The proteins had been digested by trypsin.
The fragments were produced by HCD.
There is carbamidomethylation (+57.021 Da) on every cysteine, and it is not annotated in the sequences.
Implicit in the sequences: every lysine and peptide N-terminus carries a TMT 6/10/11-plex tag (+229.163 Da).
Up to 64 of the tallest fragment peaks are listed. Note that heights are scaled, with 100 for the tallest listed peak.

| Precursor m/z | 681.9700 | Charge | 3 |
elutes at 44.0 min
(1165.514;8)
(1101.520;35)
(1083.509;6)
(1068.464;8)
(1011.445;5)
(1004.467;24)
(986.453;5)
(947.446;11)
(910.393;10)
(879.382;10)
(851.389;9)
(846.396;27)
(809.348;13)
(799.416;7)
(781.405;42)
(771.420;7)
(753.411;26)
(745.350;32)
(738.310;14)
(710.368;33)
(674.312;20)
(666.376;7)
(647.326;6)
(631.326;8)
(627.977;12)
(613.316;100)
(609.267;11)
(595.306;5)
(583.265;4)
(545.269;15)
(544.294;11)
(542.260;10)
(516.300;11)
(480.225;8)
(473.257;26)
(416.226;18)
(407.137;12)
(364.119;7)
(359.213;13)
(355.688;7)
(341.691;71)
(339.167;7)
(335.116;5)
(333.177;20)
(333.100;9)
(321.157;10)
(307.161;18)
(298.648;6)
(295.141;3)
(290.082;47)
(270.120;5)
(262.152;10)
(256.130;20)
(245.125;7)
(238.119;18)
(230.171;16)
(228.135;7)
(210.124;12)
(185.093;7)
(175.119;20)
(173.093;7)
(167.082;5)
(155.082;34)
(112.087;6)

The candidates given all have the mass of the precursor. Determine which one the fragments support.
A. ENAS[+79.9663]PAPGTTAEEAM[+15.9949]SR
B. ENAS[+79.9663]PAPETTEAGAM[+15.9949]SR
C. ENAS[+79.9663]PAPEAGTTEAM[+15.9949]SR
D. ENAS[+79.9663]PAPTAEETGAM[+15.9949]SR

Chosen: A (ENAS[+79.9663]PAPGTTAEEAM[+15.9949]SR).

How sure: very strong, 99%
Peaks accounted for: 112.087 [imm R-NH3], 175.119 [y1], 230.171 [whole tag], 238.119 [internal-PGT-H2O], 245.125 [y2-NH3], 256.130 [internal-PGT], 262.152 [y2], 359.213 [b1], 407.137 [internal-AS[+79.9663]PA], 416.226 [y4-CH4SO], 473.257 [b2], 480.225 [y4], 516.300 [a3], 544.294 [b3], 545.269 [y5-CH4SO], 583.265 [y11^2+], 609.267 [y5], 613.316 [b4-H3PO4], 674.312 [y6-CH4SO], 710.368 [b5-H3PO4], 738.310 [y6], 745.350 [y7-CH4SO], 781.405 [b6-H3PO4], 809.348 [y7], 846.396 [y8-CH4SO], 851.389 [a6], 879.382 [b6], 910.393 [y8], 947.446 [y9-CH4SO], 1004.467 [y10-CH4SO], 1011.445 [y9], 1068.464 [y10], 1101.520 [y11-CH4SO], 1165.514 [y11]